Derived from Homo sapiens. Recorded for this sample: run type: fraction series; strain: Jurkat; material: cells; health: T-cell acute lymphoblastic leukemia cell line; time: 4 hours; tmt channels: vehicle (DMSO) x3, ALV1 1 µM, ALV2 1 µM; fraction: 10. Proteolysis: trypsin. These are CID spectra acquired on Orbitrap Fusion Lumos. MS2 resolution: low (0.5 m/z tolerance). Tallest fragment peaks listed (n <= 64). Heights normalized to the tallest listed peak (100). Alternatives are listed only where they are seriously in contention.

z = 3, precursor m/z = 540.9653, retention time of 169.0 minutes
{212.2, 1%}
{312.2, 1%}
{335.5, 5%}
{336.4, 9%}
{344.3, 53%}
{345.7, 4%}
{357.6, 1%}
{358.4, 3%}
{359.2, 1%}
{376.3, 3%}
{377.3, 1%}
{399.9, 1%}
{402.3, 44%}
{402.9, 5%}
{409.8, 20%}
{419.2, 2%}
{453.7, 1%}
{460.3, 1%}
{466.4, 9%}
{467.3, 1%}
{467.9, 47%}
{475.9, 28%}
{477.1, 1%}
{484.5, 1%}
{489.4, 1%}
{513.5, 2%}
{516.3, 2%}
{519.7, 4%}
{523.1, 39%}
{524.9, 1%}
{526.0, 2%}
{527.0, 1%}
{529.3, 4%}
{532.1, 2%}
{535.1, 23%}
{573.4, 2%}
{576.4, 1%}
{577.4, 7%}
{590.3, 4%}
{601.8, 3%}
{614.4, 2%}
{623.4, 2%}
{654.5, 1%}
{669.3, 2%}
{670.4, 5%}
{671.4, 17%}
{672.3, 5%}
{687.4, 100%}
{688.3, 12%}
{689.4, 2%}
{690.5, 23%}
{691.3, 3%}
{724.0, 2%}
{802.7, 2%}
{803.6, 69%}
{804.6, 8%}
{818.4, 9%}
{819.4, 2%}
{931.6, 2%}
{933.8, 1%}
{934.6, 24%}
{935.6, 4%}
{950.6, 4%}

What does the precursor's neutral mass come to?
Computed: 1619.874 Da. Method: (m/z − 1.00728) × 3.

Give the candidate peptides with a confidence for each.
[TMT6plex]-FTVLLMPNGPM[Oxidation]R
How sure: confident
Other possibilities: none in contention

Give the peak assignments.
344.3 (y6++), 402.3 (b5++ or y3-NH3), 409.8 (y7++), 466.4 (y8++), 467.9 (b6++), 523.1 (y9++), 535.1 (p-H2O+++), 577.4 (b3), 590.3 (y5), 601.8 (b9++), 670.4 (y6-NH3), 687.4 (y6), 688.3 (y6 13C), 690.5 (b4), 691.3 (b4 13C), 803.6 (b5), 804.6 (b5 13C), 818.4 (y7), 819.4 (y7 13C), 934.6 (b6), 935.6 (b6 13C)

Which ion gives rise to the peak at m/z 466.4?
m/z 466.4, ion y8++, the last 8 residues (LMPNGPMR), charge 2+.

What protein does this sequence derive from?
Proliferation-associated protein 2G4 (PA2G4, Q9UQ80), residues 321 to 332.